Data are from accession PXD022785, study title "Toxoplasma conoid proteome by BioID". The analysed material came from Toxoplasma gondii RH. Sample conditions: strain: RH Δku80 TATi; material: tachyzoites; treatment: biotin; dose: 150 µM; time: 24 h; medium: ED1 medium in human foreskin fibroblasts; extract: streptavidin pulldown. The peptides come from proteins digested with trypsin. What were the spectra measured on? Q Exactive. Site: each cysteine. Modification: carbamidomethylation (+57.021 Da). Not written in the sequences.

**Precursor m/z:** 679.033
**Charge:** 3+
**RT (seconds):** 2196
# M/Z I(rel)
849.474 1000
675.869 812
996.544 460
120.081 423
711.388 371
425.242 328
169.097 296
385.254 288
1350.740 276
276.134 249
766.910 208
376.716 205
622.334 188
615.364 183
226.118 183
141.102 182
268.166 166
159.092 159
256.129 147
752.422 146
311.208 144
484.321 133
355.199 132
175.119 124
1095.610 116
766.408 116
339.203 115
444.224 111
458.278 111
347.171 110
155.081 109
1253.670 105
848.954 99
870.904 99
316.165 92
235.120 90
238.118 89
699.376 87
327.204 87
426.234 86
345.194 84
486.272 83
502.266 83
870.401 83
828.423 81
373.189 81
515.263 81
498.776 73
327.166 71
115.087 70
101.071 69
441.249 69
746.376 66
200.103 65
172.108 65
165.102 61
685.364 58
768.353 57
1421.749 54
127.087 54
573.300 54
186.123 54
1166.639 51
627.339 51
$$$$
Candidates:
- LGPAFQAPSAVFPHMVPIR	99%
Elemental formula: C96H147N25O22S
Calculated monoisotopic mass: 2034.0873 Da
Explained intensity: 88%
Backbone bonds with an ion: 16 of 18
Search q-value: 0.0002
From protein: Uncharacterized protein (TGRH88_074240, A0A7J6K3S5)
Species: Toxoplasma gondii
Measured neutral mass: 2034.077 Da
Residues the ladder does not order: L1-G2, P17-I18
Peak identities:
ion	m/z
Q immonium	101.07
F immonium	120.08
GP-CO internal	127.09
PA-CO internal	141.10
GP internal	155.08
PA internal	169.10
QA-CO internal	172.11
y1	175.12
QA internal	200.10
GPA internal	226.12
PH internal	235.12
APS-H2O internal	238.12
APS internal	256.13
b3	268.17
FQ internal	276.13
a4	311.21
PAF internal	316.17
APSA internal	327.17
b4	339.20
AFQ internal	347.17
PSAV internal	355.20
GPAF internal	373.19
y6^2	376.72
y3	385.25
y7^2	425.24
MVPI internal	441.25
PAFQ internal	444.22
a5	458.28
y4	484.32
b5	486.27
y8^2	498.78
PSAVF internal	502.27
PAFQA internal	515.26
y5	615.36
y17^3	622.33
y11^2	627.34
y12^2	675.87
b7	685.36
y13^2	711.39
y6	752.42
y14-H2O^2	766.41
y14-NH3^2	766.91
y15^2	848.95
y7	849.47
y8	996.54
y9	1095.61
y10	1166.64
y11	1253.67
y12	1350.74